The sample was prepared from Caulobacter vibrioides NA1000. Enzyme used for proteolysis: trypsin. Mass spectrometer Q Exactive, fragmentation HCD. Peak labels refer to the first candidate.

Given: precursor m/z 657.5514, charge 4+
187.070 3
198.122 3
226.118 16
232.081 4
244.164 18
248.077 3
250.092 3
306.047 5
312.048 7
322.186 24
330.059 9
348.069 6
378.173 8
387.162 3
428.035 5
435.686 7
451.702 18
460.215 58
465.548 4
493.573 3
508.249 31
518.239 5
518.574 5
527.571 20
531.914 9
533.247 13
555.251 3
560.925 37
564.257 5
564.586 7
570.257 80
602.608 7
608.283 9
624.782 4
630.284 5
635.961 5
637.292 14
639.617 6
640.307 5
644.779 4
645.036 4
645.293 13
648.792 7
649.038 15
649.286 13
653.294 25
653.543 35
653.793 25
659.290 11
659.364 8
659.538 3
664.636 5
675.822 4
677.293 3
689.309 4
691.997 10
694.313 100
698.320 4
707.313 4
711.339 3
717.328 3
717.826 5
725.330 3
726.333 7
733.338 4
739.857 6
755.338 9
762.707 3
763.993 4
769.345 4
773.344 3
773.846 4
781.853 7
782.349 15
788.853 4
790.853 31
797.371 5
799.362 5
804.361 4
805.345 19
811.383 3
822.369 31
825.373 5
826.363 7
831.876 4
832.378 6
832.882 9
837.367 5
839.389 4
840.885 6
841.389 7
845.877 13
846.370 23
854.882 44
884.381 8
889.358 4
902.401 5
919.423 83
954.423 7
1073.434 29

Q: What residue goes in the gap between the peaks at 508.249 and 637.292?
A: The interval measures 129.043 and matches glutamate (E), residue mass 129.043.

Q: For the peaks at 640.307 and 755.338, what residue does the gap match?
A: The separation is 115.031, consistent with aspartate (D) at residue mass 115.027.

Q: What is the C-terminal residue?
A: Arginine, R.

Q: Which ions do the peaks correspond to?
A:
* 187.070 = EG internal
* 226.118 = y3++
* 322.186 = y2+
* 378.173 = b6++
* 387.162 = b3+
* 435.686 = b7++
* 451.702 = y8-NH3++
* 460.215 = y8++
* 465.548 = b12+++
* 508.249 = y4+
* 527.571 = b14+++
* 570.257 = b15+++
* 602.608 = b16+++
* 624.782 = b11-NH3++
* 637.292 = y5+
* 640.307 = b5+
* 645.293 = b17+++
* 653.294 = p-NH3++++
* 653.543 = p-NH3++++ M+1
* 653.793 = p-NH3++++ M+2
* 689.309 = b12-NH3++
* 694.313 = y6+
* 707.313 = b19+++
* 726.333 = b13++
* 755.338 = b6+
* 781.853 = b14-H2O++
* 790.853 = b14++
* 804.361 = y7-H2O+
* 805.345 = y7-NH3+
* 822.369 = y7+
* 845.877 = b15-H2O++
* 846.370 = b15-NH3++
* 854.882 = b15++
* 902.401 = y8-NH3+
* 919.423 = y8+

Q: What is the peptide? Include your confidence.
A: DDRPRDDRPAAEGEQPQGEGEFR (confidence 99%)